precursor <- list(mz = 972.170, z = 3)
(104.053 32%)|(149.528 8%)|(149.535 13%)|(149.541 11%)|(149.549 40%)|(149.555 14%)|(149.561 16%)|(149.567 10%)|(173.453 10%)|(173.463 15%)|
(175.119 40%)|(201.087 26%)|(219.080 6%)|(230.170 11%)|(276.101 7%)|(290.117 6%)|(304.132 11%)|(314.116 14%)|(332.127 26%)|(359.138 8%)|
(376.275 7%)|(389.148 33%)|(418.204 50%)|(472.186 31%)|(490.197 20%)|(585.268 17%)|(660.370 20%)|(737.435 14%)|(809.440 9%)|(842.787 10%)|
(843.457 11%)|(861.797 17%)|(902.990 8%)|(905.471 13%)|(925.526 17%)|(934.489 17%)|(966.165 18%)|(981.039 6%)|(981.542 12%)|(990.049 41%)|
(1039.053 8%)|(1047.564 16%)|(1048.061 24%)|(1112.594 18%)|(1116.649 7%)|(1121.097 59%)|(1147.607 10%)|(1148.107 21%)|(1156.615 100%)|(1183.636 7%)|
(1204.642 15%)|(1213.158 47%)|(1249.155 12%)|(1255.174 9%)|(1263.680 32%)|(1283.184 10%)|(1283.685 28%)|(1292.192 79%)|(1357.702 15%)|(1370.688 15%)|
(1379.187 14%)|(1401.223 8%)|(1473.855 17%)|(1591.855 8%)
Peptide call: [Acetyl]-ASMGTLAFDEYGRPFLIIK[TMT6plex]DQDR (prob. 99%)
Calculated mass: 2913.4898 Da | Explained intensity: 80% | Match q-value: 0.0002 | Measured neutral mass: 2913.488 Da | Order not fixed by the main ion series: Y11-R13, P14-L16, I17-D20, Q21-D22
Assigned peaks:
ion	m/z
imm. M	104.053
y1+	175.119
b2+	201.087
int(SM)	219.080
tag ion	230.170
int(SMG)	276.101
int(MGT)	290.117
a3+	304.132
b3-H2O+	314.116
b3+	332.127
b4+	389.148
y3+	418.204
b5-H2O+	472.186
b5+	490.197
b6-H2O+	585.268
y10++	737.435
y20+++	861.797
y21+++	905.471
y13++	925.526
y22+++	934.489
p-H2O+++	966.165
y14-H2O++	981.039
y14-NH3++	981.542
y14++	990.049
y15-NH3++	1039.053
y15++	1047.564
y15++ M+1	1048.061
y7+	1116.649
y16++	1121.097
y17-H2O++	1147.607
y17-NH3++	1148.107
y17++	1156.615
y18-NH3++	1204.642
y18++	1213.158
b20++	1249.155
y19-NH3++	1255.174
y19++	1263.680
y20-H2O++	1283.184
y20-NH3++	1283.685
y20++	1292.192
y21++	1357.702
b22++	1370.688
y22++	1401.223
y10+	1473.855

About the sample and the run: Derived from Homo sapiens. Experimental condition: material: sperm from semen; clinical group: normal. The proteins were cleaved with trypsin. These are HCD spectra acquired on Orbitrap Fusion.